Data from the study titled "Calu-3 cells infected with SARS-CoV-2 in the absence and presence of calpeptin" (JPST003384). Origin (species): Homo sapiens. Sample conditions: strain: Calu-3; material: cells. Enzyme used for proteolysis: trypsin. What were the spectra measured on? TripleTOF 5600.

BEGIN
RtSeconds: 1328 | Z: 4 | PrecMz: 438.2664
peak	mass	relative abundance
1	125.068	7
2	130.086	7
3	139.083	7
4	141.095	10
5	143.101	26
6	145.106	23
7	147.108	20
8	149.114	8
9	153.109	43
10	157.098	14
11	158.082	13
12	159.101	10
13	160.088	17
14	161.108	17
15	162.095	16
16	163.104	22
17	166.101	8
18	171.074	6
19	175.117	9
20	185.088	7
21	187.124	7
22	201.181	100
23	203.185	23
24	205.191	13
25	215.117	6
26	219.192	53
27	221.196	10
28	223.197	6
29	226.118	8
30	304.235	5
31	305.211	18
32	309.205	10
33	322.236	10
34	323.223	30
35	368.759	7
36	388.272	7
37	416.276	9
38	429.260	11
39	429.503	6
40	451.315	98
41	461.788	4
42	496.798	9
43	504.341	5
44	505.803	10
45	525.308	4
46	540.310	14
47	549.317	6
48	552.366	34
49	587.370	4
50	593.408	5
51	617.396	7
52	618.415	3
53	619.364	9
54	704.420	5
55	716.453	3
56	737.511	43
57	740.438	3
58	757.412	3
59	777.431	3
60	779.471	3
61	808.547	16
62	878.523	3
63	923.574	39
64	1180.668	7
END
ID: [+304.2054]-K[+304.2054]ADSSTTK[+304.2054] (99%)
Modifications: an iTRAQ 8-plex tag on the N-terminus, an iTRAQ 8-plex tag on K1 and an iTRAQ 8-plex tag on K8
Precursor error: -2.0 ppm
Explained intensity: 31%
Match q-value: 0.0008
Source protein: Protein DEK (DEK, P35659)
Position in protein: 284-291
Organism: Homo sapiens
Observed mass: 1749.036 Da
Order not shown by the fragments: none
Fragment matches:
451.315  y1
552.366  y2
740.438  y4
737.511  b1
808.547  b2
923.574  b3
505.803  b4^2+
549.317  b5^2+
496.798  b4-18^2+
540.310  b5-18^2+
1180.668  b6-18
305.211  intact tag